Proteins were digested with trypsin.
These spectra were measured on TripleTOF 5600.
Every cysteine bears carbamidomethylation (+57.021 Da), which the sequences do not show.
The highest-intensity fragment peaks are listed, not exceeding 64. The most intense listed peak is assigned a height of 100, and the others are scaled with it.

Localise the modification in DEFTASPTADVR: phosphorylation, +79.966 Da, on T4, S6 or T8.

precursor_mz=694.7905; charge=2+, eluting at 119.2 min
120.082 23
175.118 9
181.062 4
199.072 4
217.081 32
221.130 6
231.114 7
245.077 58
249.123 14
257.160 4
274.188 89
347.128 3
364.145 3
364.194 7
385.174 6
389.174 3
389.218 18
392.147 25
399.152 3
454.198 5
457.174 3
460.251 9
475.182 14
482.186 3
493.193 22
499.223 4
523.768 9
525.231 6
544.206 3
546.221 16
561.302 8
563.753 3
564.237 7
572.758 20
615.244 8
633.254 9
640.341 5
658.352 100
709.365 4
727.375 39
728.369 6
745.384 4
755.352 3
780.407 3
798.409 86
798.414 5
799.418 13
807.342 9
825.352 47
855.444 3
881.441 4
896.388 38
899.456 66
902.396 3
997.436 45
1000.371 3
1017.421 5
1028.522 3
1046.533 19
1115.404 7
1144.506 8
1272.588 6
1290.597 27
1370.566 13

Take b4 at 493.193, y7 at 825.352 and y8 at 896.388: this evidence fits S6 and not T4. Evidence: y5 at 561.302 and y6 at 658.352. Fits S6. Does not fit T8. Assigned site S6: DEFTAS(+79.97)PTADVR.

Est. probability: 99%
Ions assigned: 120.082 = immonium F | 175.118 = y1 | 217.081 = a2 | 221.130 = int. FT-CO | 231.114 = int. FT-H2O | 245.077 = b2 | 249.123 = int. FT | 257.160 = y2-NH3 | 274.188 = y2 | 364.194 = y7-H3PO4²⁺ | 385.174 = int. PTAD | 389.218 = y3 | 392.147 = b3 | 460.251 = y4 | 475.182 = b4-H2O | 493.193 = b4 | 499.223 = y9²⁺ | 523.768 = y10-H3PO4²⁺ | 546.221 = b5-H2O | 561.302 = y5 | 563.753 = y10-H2O²⁺ | 564.237 = b5 | 572.758 = y10²⁺ | 633.254 = b6-H3PO4 | 640.341 = y6-H2O | 658.352 = y6 | 727.375 = y7-H3PO4 | 798.409 = y8-H3PO4 | 799.418 = y8-H3PO4 iso1 | 807.342 = y7-H2O | 825.352 = y7 | 896.388 = y8 | 899.456 = y9-H3PO4 | 902.396 = b9-H3PO4 | 997.436 = y9 | 1000.371 = b9 | 1017.421 = b10-H3PO4 | 1046.533 = y10-H3PO4 | 1115.404 = b10 | 1144.506 = y10